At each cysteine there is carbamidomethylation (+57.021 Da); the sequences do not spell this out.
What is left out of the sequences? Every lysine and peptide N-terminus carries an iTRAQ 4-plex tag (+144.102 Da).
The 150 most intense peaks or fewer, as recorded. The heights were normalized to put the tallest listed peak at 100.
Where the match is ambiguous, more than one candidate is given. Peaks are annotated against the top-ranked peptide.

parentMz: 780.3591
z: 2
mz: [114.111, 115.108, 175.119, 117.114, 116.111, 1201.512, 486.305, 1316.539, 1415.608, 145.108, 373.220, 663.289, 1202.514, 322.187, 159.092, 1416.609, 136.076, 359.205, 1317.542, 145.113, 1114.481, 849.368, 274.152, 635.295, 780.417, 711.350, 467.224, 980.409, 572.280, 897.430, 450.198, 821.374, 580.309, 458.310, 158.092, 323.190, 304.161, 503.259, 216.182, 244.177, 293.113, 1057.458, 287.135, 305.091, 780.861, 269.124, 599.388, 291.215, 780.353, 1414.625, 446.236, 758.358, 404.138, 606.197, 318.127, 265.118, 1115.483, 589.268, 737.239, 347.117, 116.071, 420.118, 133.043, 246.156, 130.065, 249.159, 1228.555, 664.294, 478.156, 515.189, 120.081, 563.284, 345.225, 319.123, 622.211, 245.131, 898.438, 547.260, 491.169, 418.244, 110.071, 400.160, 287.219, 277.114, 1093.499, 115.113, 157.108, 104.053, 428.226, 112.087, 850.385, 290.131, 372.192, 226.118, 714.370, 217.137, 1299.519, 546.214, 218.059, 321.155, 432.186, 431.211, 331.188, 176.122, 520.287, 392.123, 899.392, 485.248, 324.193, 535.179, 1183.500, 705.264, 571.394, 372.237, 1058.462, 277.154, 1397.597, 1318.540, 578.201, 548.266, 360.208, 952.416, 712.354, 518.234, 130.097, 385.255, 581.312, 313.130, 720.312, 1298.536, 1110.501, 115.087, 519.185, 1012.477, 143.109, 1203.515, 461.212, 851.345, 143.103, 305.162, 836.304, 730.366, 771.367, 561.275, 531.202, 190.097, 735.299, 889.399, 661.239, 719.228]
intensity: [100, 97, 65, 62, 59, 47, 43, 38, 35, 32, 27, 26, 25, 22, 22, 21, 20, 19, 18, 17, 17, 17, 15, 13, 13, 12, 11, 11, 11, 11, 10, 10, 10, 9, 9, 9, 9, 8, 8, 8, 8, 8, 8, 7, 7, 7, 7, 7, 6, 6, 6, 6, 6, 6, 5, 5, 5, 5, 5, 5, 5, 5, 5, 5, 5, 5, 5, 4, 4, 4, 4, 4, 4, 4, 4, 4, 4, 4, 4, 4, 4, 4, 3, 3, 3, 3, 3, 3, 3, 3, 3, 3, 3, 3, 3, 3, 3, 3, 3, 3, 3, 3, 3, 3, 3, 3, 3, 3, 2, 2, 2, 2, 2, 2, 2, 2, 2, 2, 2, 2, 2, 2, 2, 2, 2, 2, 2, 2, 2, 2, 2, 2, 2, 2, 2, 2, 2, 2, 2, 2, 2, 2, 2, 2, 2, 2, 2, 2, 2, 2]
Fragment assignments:
y1 +R: 175.119
y2 +E: 304.161
y3 +Y: 467.224
y4 +L: 580.309
y5 +M: 711.350
y6 +W: 897.430
y7 +C: 1057.458
y8 +G: 1114.481
y9 +S: 1201.512
y10 +D: 1316.539
b1 +V: 244.177
b2 +D: 359.205
b3 +S: 446.236
b4 +G: 503.259
b5 +C: 663.289
b6 +W: 849.368
b7 +M: 980.409
b8 +L: 1093.499
y1-H2O: 157.108
y1-NH3: 158.092
y2-NH3: 287.135
y3-NH3: 450.198
y4-NH3: 563.284
y9-H2O: 1183.500
y10-H2O: 1298.536
y10-NH3: 1299.519
b3-H2O: 428.226
b4-H2O: 485.248
a1: 216.182
a3: 418.244
a5: 635.295
a6: 821.374
a7: 952.416
int. ML-CO: 217.137
int. GC: 218.059
int. ML: 245.131
int. LY-CO: 249.159
int. YE-CO: 265.118
int. LY: 277.154
int. WM-CO: 290.131
int. YE: 293.113
int. SGC: 305.091
int. WM: 318.127
int. CW-CO: 319.123
int. CW: 347.117
int. GCW: 404.138
int. DSGC: 420.118
int. WML: 431.211
int. CWM: 478.156
int. SGCW: 491.169
int. GCWM: 535.179
Imm-M: 104.053
Imm-R-NH3: 112.087
Imm-C(cam): 133.043
Imm-Y: 136.076
Imm-W: 159.092
whole tag: 145.108
tag reporter: 114.111
tag reporter: 115.108
tag reporter: 115.113
tag reporter: 116.111
tag reporter: 117.114
y1 isotope: 176.122
y2 isotope: 305.162
b2 isotope: 360.208
y4 isotope: 581.312
b5 isotope: 664.294
y5 isotope: 712.354
y6 isotope: 898.438
y7 isotope: 1058.462
y8 isotope: 1115.483
y9 isotope: 1202.514
y9 2nd isotope: 1203.515
y10 isotope: 1317.542
y10 2nd isotope: 1318.540
Interpretation: VDSGCWMLYER
Match confidence: confident, 99%
Modified residues: only the fixed ones
Mass error: +0.4 ppm
Explained intensity: 69%
Cleavages seen: 10 of 10

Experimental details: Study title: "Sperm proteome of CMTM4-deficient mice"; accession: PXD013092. The sample was prepared from Mus musculus. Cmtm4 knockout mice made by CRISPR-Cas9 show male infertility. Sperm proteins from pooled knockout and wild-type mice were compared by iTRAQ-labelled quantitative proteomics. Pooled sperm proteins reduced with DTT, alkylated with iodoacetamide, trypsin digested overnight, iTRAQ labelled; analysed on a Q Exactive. Sample conditions: material: sperm; itraq mix: Cmtm4 knockout and wild type. Protease used: trypsin. Measurements were performed with Q Exactive as the instrument.